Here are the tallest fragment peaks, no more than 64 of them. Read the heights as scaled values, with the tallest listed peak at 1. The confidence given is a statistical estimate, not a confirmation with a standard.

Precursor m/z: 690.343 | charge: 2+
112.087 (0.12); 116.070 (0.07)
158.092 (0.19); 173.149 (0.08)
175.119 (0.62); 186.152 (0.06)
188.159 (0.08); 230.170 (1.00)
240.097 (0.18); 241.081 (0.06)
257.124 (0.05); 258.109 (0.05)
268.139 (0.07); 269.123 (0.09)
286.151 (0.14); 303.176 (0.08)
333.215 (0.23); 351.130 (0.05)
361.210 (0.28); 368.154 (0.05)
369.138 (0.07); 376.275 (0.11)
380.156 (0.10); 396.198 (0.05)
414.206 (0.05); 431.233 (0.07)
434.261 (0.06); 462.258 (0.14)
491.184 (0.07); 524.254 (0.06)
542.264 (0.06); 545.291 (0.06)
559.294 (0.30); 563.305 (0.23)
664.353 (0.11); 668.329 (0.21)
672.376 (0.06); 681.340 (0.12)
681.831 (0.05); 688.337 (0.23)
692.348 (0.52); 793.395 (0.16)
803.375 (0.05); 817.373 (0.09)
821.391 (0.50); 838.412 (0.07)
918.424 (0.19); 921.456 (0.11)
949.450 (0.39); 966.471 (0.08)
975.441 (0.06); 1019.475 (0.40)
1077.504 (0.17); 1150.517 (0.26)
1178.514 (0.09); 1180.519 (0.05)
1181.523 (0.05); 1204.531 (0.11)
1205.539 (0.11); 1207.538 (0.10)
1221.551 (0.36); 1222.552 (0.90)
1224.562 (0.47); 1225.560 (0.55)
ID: [TMT6plex]-MTTEEQQQR [99%]
Modified residues: a TMT 6/10/11-plex tag on the N-terminus
Intensity explained: 60%
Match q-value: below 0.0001
Source protein: Interferon regulatory factor 2-binding protein 1 (IRF2BP1, Q8IU81)
Position in protein: 395-403
Taxon: Homo sapiens
Precursor neutral mass: 1378.671 Da
Annotation:
immonium R-17: 112.087
y_1-17: 158.092
y_1: 175.119
cleaved tag: 230.170
int(EQ-18): 240.097
int(QQ): 257.124
int(EQ): 258.109
y_2-17: 286.151
y_2: 303.176
a_1: 333.215
b_1: 361.210
y_3-17: 414.206
y_3: 431.233
a_2: 434.261
b_2: 462.258
y_4-17: 542.264
b_3-18: 545.291
y_4: 559.294
b_3: 563.305
a_4: 664.353
precursor-18^2: 681.340
precursor-17^2: 681.831
y_5: 688.337
b_4: 692.348
a_5: 793.395
b_5-18: 803.375
y_6: 817.373
b_5: 821.391
y_7: 918.424
a_6: 921.456
b_6: 949.450
y_8: 1019.475
b_7: 1077.504

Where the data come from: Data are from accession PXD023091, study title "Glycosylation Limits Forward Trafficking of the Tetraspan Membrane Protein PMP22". Sample from Homo sapiens. Conditions of this sample: strain: HEK293; material: cell lysate; treatment: anti-myc co-immunoprecipitation (PMP22 bait); extract: anti-myc immunoprecipitate; method: TMT 6-plex, MudPIT LC-MS/MS. The peptides come from proteins digested with trypsin. Peptide fragmentation: HCD.